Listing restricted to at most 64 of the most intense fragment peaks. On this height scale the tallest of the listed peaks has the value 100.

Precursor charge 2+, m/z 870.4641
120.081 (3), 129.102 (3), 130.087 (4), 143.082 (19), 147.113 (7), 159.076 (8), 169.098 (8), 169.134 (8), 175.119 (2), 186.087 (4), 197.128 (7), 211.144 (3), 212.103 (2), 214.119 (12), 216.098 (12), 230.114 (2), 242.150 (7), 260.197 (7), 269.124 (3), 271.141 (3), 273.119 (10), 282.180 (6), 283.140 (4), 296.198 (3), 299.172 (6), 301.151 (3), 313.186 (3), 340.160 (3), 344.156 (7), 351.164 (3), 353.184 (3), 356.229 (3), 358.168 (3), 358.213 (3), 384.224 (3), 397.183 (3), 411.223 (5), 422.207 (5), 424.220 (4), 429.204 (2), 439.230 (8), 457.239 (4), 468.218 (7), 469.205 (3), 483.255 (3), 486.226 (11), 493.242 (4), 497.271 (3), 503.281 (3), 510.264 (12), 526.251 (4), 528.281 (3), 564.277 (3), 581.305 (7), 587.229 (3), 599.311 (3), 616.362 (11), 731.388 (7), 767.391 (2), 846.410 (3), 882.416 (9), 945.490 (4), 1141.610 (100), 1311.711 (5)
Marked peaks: 147.113 y1 +K, 260.197 y2 +L, 503.281 y4 +QD, 616.362 y5 +L, 731.388 y6 +D, 846.410 y7 +D, 945.490 y8 +V, 1141.610 y10 +PV, 1311.711 y12 +GI, 143.082 b2 +AA, 214.119 b3 +A, 301.151 b4 +S, 429.204 b5 +Q, 486.226 b6 +G, 599.311 b7 +I, 129.102 y1-H2O, 130.087 y1-NH3, 283.140 b4-H2O, 468.218 b6-H2O, 469.205 b6-NH3, 581.305 b7-H2O, 159.076 int. AS, 169.134 int. PV-CO, 186.087 int. QG, 197.128 int. PV, 211.144 int. IP, 212.103 int. AAS-H2O, 216.098 int. SQ, 230.114 int. AAS, 242.150 int. LQ, 273.119 int. SQG, 296.198 int. PVV, 299.172 int. QGI, 344.156 int. ASQG, 358.168 int. AASQ, 411.223 int. PVVD, 526.251 int. PVVDD
Proposed peptide: AAASQGIPVVDDLQDLK
Conf.: very high
Calculated mass: 1738.9101 Da
Matched intensity: 74%
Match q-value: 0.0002
Stretches of unproven order: P8-V9, Q14-D15

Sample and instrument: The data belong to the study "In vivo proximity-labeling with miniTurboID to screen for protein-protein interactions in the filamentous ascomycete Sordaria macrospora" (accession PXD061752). The sample was sourced from Sordaria macrospora. The sample: material: mycelium, biotin affinity-enriched proteins; medium: Biomalt maize medium. Cleaved with trypsin. Mass spectrometer: Q Exactive HF. Processing: isotope clusters collapsed and converted to charge 1; other peaks left as measured.